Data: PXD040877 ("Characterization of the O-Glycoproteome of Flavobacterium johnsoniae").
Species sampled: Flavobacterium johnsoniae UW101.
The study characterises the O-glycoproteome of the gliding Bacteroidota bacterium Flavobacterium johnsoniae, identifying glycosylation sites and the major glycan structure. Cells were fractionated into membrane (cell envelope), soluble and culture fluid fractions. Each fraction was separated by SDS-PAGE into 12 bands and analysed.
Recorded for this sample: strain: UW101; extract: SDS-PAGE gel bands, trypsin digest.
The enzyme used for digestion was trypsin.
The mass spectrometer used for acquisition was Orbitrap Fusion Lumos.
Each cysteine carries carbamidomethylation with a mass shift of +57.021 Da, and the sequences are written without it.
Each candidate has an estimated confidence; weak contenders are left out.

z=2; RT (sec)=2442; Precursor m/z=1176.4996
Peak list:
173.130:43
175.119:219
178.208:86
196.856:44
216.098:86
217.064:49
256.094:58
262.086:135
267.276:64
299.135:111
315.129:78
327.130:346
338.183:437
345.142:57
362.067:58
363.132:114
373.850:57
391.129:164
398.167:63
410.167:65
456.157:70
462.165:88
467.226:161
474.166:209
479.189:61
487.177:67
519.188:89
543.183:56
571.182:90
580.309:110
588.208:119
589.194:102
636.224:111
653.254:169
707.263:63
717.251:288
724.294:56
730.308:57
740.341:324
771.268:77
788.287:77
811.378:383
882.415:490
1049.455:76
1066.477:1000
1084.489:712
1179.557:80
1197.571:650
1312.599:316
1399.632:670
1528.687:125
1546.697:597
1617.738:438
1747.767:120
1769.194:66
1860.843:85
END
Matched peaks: y1 +R (175.119), y2 +Y (338.183), y3 +E (467.226), y4 +I (580.309), y5 +C (740.341), y6 +A (811.378), y7 +A (882.415), y8 +W[+15.9949] (1084.489), y9 +I (1197.571), y10 +D (1312.599), y11 +S (1399.632), y12 +F (1546.697), y13 +A (1617.738), b4 (345.142), y8-H2O (1066.477), y9-H2O (1179.557), y12-H2O (1528.687), b3-H2O (256.094), b4-H2O (327.130), b5-H2O (474.166), b6-H2O (588.208), b6-NH3 (589.194), b7-H2O (717.251), b8-H2O (788.287), SGA internal (216.098), M[+15.9949]N internal (262.086), NEA internal (315.129), SGAM[+15.9949] internal (363.132), M[+15.9949]NE internal (391.129), AM[+15.9949]NE internal (462.165)
Proposed peptides:
1. ESGAM[+15.9949]NEAFSDIW[+15.9949]AACIEYR: 90%
Mods: oxidation on M5 and oxidation on W13
Precursor mass error: +0.5 ppm
Matched intensity: 82%
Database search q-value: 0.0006
Protein match: Peptidase family M4, thermolysin (Fjoh_0886, A5FLJ5)
Protein positions: 420-439
Organism: Flavobacterium johnsoniae
Residues whose order the peaks leave open: E1-A4, M5-E7